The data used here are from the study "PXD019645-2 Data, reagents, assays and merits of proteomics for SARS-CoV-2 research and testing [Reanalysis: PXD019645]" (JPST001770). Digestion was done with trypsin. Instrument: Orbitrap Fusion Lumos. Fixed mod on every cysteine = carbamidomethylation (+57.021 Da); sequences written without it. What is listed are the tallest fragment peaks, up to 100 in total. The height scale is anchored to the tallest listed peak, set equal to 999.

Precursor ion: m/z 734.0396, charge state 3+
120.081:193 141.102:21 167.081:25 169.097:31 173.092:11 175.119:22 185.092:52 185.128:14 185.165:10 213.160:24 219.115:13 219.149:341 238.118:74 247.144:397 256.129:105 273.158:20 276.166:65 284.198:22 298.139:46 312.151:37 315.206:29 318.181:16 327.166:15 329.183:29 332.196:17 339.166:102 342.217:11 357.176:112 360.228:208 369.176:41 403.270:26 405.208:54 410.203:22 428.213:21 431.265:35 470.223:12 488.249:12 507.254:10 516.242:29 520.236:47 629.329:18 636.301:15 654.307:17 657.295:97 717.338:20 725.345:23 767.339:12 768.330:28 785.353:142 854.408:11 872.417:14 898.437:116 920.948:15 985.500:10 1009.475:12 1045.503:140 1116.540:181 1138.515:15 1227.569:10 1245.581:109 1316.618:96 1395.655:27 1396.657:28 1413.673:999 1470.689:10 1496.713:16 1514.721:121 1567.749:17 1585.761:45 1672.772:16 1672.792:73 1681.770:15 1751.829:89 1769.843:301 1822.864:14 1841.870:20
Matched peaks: imm. F at 120.081, internal AP-28 at 141.102, internal PS-18 at 167.081, internal AP at 169.097, internal AT at 173.092, y1 at 175.119, internal PS at 185.092, internal LA at 185.128, internal VL-28 at 185.165, internal VL at 213.160, a2 at 219.149, internal APS-18 at 238.118, b2 at 247.144, internal APS at 256.129, y2 at 276.166, internal VLA at 284.198, internal PAE at 298.139, internal APSA at 327.166, internal AFI at 332.196, b3-18 at 342.217, internal PSAT at 357.176, b3 at 360.228, internal PAEA at 369.176, a4 at 403.270, y3 at 405.208, b4 at 431.265, internal PAEAF at 516.242, y4 at 520.236, internal PAEAFI at 629.329, y5 at 657.295, y6-18 at 767.339, y6-17 at 768.330, y6 at 785.353, y7 at 898.437, y17^2+ at 920.948, y8 at 1045.503, y9 at 1116.540, y10-18 at 1227.569, y10 at 1245.581, y11 at 1316.618, y12-18 at 1395.655, y12-17 at 1396.657, y12 at 1413.673, y13-18 at 1496.713, y13 at 1514.721, y14-18 at 1567.749, y14 at 1585.761, y15 at 1672.792, y16-18 at 1751.829, y16 at 1769.843, y17-18 at 1822.864
Candidate: FVLAPSATPAEAFIQHDETR
Posterior probability: 0.99
PTMs: none | Backbone bonds with an ion: 18 of 19 | Observed mass: 2199.097 Da | Order not fixed by the main ion series: F1-V2